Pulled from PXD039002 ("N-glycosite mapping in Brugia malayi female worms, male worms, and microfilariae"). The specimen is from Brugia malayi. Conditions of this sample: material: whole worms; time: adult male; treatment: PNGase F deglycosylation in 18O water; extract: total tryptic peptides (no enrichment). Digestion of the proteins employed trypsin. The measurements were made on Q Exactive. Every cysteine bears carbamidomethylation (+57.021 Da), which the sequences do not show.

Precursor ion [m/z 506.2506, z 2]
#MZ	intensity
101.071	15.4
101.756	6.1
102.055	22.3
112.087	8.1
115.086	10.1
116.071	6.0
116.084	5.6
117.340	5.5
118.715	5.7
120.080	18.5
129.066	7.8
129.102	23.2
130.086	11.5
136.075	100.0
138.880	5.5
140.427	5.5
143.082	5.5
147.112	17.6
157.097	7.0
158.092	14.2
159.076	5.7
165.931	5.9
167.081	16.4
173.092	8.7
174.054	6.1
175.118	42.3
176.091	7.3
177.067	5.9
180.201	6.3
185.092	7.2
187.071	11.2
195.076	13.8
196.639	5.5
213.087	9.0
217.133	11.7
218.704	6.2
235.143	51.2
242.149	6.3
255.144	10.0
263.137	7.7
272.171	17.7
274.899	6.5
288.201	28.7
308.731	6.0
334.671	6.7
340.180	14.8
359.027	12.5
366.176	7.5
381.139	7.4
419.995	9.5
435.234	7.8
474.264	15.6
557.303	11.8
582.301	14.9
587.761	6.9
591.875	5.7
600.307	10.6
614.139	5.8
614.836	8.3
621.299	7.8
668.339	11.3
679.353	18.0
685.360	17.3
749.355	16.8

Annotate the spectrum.
175.12 → y1 +R
288.20 → y2 +I
474.26 → y4 +GE
621.30 → y5 +M(+15.99)
749.36 → y6 +Q
263.14 → b2 +YV
158.09 → y1-17
557.30 → y5-64
685.36 → y6-64
366.18 → y6-18^2
235.14 → a2
101.07 → immonium Q
102.06 → immonium E
112.09 → immonium R-17
136.08 → immonium Y

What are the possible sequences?
1) YVQM(+15.99)GEIR, 90%
2) ETTPFYPR isolated at M+1, 5%

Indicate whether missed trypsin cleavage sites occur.
There are none.

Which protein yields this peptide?
Branched-chain-amino-acid aminotransferase (Bma-bcat-1, A0A0H5S0C9), residues 333 to 340.

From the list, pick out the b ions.
b2.